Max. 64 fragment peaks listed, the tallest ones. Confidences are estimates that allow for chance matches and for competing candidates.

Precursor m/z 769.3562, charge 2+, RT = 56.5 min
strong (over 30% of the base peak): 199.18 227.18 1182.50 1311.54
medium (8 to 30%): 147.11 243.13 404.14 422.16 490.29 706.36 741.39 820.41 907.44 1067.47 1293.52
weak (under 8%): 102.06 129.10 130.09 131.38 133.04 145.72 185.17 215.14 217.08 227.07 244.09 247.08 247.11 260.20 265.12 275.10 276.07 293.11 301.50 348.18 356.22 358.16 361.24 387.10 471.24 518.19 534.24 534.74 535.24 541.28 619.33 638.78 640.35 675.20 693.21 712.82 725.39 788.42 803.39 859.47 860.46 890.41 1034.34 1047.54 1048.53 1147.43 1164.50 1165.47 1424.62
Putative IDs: {"IIEDC[Carbamidomethyl]SNSEETIK": 0.99}
Formula: C62H104N16O27S
Calculated mass: 1536.6978 Da
Bonds covered: 12 of 12
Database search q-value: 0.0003
Observed mass: 1536.698 Da
Peak annotations: 147.11 y1, 260.20 y2, 361.24 y3, 490.29 y4, 619.33 y5, 706.36 y6, 820.41 y7, 907.44 y8, 1067.47 y9, 534.24 y9^2, 1182.50 y10, 1311.54 y11, 1424.62 y12, 712.82 y12^2, 227.18 b2, 356.22 b3, 471.24 b4, 129.10 y1-H2O, 130.09 y1-NH3, 803.39 y7-NH3, 890.41 y8-NH3, 1164.50 y10-H2O, 1165.47 y10-NH3, 1293.52 y11-H2O, 199.18 a2, 215.14 internal TI, 217.08 internal SE, 243.13 internal IE, 276.07 internal DC[Carbamidomethyl], 358.16 internal IED, 518.19 internal IEDC[Carbamidomethyl], 102.06 Imm-E, 133.04 Imm-C(cam)

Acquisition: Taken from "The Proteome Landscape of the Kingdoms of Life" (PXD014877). Experimental condition: organism: Gallus gallus; fraction: high-pH fraction 7. Protein digestion was performed with trypsin. The spectra come from Q Exactive, and fragmentation was by HCD.